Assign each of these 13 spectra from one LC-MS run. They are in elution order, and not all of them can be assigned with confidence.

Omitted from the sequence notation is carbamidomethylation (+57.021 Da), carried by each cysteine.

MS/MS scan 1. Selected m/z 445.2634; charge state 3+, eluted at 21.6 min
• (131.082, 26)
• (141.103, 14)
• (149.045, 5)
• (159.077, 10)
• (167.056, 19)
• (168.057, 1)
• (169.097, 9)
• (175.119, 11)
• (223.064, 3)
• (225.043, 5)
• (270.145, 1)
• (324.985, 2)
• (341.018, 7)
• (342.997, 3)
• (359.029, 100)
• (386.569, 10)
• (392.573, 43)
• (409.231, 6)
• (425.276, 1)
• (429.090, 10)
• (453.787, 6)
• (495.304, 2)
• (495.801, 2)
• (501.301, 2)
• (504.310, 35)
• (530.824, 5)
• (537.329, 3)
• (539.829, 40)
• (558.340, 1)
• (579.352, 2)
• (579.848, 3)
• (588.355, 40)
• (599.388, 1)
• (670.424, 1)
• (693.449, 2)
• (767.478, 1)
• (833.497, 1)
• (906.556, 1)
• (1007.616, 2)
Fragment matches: 504.310 y4+, 539.829 y9++, 588.355 y10++ +P, 392.573 y10+++, 159.077 b2+ +SA, 579.848 y10-NH3++, 131.082 a2+
Matches:
- SAPQPHLVPFLK, 60%
- something unlisted, 40%
Observed mass: 1332.768 Da

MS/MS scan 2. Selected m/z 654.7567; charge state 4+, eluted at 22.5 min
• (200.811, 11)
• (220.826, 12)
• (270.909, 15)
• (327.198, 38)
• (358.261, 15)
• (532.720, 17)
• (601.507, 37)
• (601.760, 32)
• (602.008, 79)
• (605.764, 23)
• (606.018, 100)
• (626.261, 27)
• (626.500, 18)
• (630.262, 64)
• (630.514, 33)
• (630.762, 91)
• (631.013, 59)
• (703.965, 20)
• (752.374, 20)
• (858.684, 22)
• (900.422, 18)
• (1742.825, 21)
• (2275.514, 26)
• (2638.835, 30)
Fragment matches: no assignments
Matches: none found
Observed mass: 2614.998 Da

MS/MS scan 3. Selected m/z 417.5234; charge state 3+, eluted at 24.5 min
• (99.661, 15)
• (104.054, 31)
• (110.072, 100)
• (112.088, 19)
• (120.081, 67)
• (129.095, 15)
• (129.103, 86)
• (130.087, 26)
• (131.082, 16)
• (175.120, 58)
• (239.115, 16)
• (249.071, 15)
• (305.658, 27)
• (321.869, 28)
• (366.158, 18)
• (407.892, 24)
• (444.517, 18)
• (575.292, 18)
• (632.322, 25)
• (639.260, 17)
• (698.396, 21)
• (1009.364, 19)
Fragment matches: no assignments
Matches: no confident match
Observed mass: 1249.548 Da

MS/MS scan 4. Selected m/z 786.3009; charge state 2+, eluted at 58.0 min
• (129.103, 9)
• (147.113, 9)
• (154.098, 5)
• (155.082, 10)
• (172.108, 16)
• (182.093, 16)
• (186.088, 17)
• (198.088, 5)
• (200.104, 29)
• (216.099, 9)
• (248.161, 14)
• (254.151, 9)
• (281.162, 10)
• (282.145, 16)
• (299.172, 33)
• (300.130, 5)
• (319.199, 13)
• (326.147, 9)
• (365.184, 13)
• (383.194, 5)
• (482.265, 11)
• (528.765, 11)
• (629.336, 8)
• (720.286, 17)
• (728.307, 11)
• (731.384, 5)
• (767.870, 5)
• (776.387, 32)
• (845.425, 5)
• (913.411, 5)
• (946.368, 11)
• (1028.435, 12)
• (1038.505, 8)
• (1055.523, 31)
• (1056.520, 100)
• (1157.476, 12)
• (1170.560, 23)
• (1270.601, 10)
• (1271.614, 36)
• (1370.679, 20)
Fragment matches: no assignments
Matches: none found
Observed mass: 1570.587 Da

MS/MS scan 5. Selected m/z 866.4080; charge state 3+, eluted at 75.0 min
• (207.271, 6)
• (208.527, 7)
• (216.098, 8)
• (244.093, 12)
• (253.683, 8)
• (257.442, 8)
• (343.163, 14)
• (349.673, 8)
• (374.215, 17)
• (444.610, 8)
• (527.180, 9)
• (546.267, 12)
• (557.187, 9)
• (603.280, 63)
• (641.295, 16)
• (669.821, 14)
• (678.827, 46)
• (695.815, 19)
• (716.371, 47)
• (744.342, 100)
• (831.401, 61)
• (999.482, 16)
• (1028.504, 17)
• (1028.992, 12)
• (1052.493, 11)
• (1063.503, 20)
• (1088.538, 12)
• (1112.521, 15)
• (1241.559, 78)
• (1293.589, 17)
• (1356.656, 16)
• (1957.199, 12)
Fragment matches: no assignments
Matches: no reliable match
Observed mass: 2596.202 Da

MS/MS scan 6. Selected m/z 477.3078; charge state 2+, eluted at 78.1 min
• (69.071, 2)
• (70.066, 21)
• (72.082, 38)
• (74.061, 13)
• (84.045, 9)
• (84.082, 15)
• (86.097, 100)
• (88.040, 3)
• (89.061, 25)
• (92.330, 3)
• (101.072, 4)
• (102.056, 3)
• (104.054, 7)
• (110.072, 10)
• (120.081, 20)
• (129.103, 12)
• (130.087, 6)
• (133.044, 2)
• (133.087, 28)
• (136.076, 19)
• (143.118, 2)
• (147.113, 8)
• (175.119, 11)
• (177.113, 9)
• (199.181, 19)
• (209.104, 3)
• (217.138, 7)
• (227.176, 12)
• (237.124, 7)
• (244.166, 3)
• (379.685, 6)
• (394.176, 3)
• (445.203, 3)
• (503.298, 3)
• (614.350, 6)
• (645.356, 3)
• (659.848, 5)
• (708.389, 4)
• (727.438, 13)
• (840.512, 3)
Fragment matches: 147.113 y1+ +K, 614.350 y5+, 727.438 y6+ +I, 840.512 y7+ +I, 227.176 b2+ +II, 129.103 y1-H2O+, 130.087 y1-NH3+, 199.181 a2+, 70.066 imm(P), 84.045 imm(E-H2O), 84.082 imm(K-NH3), 86.097 imm(L/I), 101.072 imm(Q), 102.056 imm(E)
Matches:
- IIIPEIQK, 40%
- ILLLEAGPK, 15%
- something unlisted, 45%
The evidence is split between these peptides.
Observed mass: 952.601 Da

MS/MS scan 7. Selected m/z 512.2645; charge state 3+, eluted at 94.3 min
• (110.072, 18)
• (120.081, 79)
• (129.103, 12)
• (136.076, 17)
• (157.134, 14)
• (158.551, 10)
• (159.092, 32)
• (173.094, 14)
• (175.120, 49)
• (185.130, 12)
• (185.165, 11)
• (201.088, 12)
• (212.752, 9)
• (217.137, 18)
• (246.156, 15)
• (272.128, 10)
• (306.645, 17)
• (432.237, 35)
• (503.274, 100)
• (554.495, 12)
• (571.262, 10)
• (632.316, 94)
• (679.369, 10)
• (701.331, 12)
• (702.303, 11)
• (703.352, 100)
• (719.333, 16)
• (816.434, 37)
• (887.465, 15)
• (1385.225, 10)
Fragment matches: no assignments
Matches: unknown
Observed mass: 1533.772 Da

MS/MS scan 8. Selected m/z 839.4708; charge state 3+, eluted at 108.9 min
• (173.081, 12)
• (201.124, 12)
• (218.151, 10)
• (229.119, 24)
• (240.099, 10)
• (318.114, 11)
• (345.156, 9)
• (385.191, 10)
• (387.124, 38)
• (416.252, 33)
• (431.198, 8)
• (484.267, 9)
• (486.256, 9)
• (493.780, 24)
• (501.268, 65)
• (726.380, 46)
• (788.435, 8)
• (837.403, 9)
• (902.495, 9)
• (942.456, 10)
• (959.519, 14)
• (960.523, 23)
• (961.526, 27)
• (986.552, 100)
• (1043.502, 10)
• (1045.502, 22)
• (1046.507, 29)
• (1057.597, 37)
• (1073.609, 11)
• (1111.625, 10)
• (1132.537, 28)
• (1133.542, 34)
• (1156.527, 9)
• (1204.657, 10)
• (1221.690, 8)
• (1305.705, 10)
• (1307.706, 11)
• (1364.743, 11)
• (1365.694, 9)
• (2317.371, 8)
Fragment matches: 986.552 y9+, 493.780 y9++, 1057.597 y10+ +A, 1204.657 y11+ +F, 1305.705 y12+ +T, 229.119 b2+ +VE, 486.256 b5+ +TGV, 1111.625 b11+, 961.526 b19-NH3++, 201.124 a2+, 385.191 int(PGMV)
Matches:
- VETGVLKPGMVVTFAPVNVTTEVK as its M+1 isotope, 90%
Observed mass: 2515.391 Da (M+1 peak)
Another precursor seems to contribute: ELEQQMQQILDDTSEPQPGEAK/3 at m/z 838.73, with 218.151 y2+, 501.268 y5+, 726.380 y7+, 942.456 y9+, 1043.502 y10+

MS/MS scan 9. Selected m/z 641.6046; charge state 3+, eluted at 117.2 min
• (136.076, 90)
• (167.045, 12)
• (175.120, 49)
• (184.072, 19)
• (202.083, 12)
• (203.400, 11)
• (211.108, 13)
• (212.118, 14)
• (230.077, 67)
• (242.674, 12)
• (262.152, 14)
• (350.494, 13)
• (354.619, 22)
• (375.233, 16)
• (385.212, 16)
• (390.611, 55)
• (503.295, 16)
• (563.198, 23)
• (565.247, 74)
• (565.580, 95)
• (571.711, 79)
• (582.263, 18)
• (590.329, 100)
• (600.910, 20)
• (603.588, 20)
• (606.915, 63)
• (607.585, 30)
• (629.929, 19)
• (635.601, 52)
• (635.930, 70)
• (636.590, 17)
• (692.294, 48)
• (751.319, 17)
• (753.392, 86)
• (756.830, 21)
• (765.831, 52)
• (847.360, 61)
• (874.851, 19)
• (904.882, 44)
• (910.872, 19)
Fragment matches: no assignments
Matches: no confident match
Observed mass: 1921.792 Da

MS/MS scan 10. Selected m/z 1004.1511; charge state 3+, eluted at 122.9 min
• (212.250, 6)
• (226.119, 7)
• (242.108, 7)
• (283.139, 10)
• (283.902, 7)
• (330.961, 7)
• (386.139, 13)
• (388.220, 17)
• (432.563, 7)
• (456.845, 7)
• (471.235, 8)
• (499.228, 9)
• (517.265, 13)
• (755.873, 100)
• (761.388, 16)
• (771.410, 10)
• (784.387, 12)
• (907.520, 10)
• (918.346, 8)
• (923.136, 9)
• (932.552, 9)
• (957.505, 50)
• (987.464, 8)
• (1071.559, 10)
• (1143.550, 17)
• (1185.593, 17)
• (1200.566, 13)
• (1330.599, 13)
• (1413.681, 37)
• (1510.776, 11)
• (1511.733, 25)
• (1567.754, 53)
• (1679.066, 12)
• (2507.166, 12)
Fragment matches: 388.220 y4+, 517.265 y5+ +E, 761.388 y7+ +LM, 957.505 y9+ +PV, 1071.559 y10+ +N, 1185.593 y11+ +N, 1413.681 y13+ +PM, 755.873 y14++ +P, 1567.754 y15+ +G, 784.387 y15++, 283.139 b3+ +GPQ, 771.410 b7+, 1330.599 b12+, 226.119 int(PQ)
Matches:
- GPQFDLIDESNNIGPPMNNPVLMEGPSK, 90%
Observed mass: 3009.431 Da

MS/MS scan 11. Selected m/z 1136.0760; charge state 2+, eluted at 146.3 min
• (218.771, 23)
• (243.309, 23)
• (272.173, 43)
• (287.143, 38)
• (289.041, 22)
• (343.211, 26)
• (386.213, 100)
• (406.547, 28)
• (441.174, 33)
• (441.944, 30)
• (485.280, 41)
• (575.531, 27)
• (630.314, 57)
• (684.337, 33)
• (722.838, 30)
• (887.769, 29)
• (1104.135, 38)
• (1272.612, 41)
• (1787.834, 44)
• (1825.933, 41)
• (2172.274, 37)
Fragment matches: 272.173 y2+ +PR, 343.211 y3+ +A, 630.314 y6+ +SAE, 287.143 b2+ +[Acetyl]-ML, 386.213 b3+ +V, 485.280 b4+ +V, 1272.612 b12+
Matches:
- [Acetyl]-MLVVGSELQSDAQQLSAEAPR, 90%
Observed mass: 2270.137 Da

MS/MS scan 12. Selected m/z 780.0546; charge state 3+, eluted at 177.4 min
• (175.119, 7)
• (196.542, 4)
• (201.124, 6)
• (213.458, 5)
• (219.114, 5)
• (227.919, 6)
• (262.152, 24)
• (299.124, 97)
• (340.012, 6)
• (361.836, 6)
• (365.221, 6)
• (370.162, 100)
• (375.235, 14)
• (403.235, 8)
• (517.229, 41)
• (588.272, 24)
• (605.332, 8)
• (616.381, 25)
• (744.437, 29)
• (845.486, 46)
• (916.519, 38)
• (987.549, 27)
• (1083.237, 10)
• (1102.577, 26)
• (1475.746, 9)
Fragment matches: no assignments
Matches: unidentified
Observed mass: 2337.142 Da

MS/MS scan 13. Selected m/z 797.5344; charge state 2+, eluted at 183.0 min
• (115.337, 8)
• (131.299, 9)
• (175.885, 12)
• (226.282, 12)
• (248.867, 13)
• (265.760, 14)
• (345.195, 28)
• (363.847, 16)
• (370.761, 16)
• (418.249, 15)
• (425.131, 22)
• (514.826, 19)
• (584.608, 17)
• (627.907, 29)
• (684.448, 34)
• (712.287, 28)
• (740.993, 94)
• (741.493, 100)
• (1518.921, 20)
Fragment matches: no assignments
Matches: none found
Observed mass: 1593.054 Da

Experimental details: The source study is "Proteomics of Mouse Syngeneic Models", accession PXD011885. Biological source: Mus musculus. Recorded for this sample: strain: EL4; tumor type: T cell lymphoma; extract: membrane-enriched fraction. Proteins were digested with trypsin. Instrument: Q Exactive, HCD.